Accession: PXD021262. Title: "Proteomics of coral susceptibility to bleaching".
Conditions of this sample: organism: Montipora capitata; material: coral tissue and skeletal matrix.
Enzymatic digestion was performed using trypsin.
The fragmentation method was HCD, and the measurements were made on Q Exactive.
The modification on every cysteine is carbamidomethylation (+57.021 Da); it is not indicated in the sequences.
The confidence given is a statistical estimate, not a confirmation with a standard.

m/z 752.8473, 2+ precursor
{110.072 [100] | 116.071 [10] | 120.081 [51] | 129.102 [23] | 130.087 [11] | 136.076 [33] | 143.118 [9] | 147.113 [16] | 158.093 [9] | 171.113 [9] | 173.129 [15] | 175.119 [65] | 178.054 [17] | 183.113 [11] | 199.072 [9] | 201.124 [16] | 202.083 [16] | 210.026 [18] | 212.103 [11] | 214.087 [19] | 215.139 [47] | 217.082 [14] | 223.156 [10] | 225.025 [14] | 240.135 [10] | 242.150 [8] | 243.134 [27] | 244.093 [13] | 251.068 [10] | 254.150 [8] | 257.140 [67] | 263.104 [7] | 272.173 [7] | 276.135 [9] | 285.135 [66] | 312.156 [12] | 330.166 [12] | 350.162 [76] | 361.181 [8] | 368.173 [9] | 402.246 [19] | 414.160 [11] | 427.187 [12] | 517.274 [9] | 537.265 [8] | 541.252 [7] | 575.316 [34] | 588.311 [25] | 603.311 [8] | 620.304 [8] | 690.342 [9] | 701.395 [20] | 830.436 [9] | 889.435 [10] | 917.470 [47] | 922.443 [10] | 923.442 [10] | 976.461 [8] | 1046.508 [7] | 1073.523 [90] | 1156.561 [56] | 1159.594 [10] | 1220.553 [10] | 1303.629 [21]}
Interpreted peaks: 110.072 Imm-H, 120.081 Imm-F, 158.093 y1-NH3, 175.119 y1, 215.139 int(LT), 244.093 int(QD), 257.140 a2, 285.135 b2, 312.156 int(DLT-H2O), 330.166 int(DLT), 361.181 y3, 368.173 b3-CH4SO, 414.160 b3-H2O, 537.265 y10++, 575.316 y5, 690.342 y6, 889.435 y8, 976.461 y9, 1073.523 y10, 1156.561 y11-CH4SO, 1220.553 y11, 1303.629 y12-CH4SO
Rank 1: HFM(+15.99)PSAQDLTADR, probability 99%
Formula: C63H97N19O22S
Mass error: +1.6 ppm
Matched intensity: 53%
Observed mass: 1503.680 Da
Residues the ladder does not order: H1-F2, A6-Q7, L9-T10, A11-D12